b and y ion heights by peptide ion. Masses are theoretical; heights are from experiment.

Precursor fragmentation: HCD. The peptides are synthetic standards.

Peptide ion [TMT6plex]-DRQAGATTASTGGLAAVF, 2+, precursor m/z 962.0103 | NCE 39
166.0863 : 60 [y1]
265.1547 : 50 [y2]
345.1971 : 250 [b1]
501.2982 : 40 [b2]
551.2961 : 230 [b9^2]
594.8121 : 250 [b10^2]
645.3360 : 100 [b11^2]
673.8467 : 310 [b12^2]
702.3575 : 999 [b13^2]
758.8995 : 260 [b14^2]
794.4180 : 170 [b15^2]
828.4525 : 40 [b6]
829.9366 : 30 [b16^2]
929.5002 : 30 [b7]
1030.5479 : 30 [b8]
1101.5850 : 50 [b9]
1188.6171 : 20 [b10]
1403.7076 : 130 [b13]

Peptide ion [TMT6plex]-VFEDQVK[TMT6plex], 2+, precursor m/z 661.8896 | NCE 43
329.2386 : 999 [b1]
376.2757 : 859 [y1]
475.3441 : 280 [y2]
476.3070 : 280 [b2]
603.4027 : 340 [y3]
605.3496 : 200 [b3]
718.4297 : 130 [y4]
720.3766 : 689 [b4]
847.4723 : 70 [y5]
848.4351 : 240 [b5]
947.5035 : 60 [b6]
994.5406 : 120 [y6]

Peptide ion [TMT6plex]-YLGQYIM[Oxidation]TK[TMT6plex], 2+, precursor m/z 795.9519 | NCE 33
376.2757 : 545 [y1]
393.2336 : 999 [b1]
477.3234 : 363 [y2]
506.3176 : 636 [b2]
563.3391 : 272 [b3]
624.3588 : 272 [y3]
691.3976 : 545 [b4]
737.4429 : 182 [y4]
854.4610 : 454 [b5]
900.5062 : 91 [y5]
967.5450 : 272 [b6]
1085.5863 : 182 [y7]
1198.6703 : 91 [y8]

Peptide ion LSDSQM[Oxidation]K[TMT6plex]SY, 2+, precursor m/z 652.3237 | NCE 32
182.0812 : 110 [y1]
201.1234 : 250 [b2]
269.1132 : 150 [y2]
316.1503 : 160 [b3]
403.1823 : 160 [b4]
518.2708 : 110 [b7^2]
531.2409 : 110 [b5]
626.3711 : 999 [y3]
773.4065 : 969 [y4]
901.4651 : 340 [y5]
988.4971 : 330 [y6]
1103.5240 : 300 [y7]
1190.5560 : 170 [y8]

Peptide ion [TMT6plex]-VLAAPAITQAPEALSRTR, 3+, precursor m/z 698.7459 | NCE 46
175.1190 : 130 [y1]
276.1666 : 50 [y2]
329.2386 : 360 [b1]
352.2141 : 60 [y6^2]
432.2677 : 10 [y3]
442.3227 : 360 [b2]
465.2618 : 100 [y8^2]
500.7803 : 30 [y9^2]
513.3598 : 609 [b3]
519.2997 : 20 [y4]
584.3969 : 999 [b4]
632.3839 : 10 [y5]
681.4497 : 50 [b5]
703.4210 : 30 [y6]
752.4868 : 320 [b6]
755.9205 : 20 [y14^2]
865.5709 : 30 [b7]
929.5163 : 40 [y8]
1000.5534 : 10 [y9]

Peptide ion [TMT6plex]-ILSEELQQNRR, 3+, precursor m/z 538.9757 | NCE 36
166.1137 : 28 [y2^2]
175.1190 : 708 [y1]
223.1351 : 14 [y3^2]
287.1644 : 42 [y4^2]
331.2201 : 28 [y2]
343.2543 : 250 [b1]
351.1937 : 55 [y5^2]
407.7357 : 638 [y6^2]
445.2630 : 28 [y3]
456.3383 : 278 [b2]
472.2570 : 347 [y7^2]
536.7783 : 28 [y8^2]
543.3704 : 305 [b3]
573.3216 : 55 [y4]
580.2944 : 111 [y9^2]
636.8364 : 389 [y10^2]
672.4130 : 680 [b4]
701.3801 : 69 [y5]
720.9041 : 278 [b10^2]
801.4556 : 999 [b5]
914.5396 : 222 [b6]
1042.5981 : 69 [b7]
1159.5814 : 14 [y9]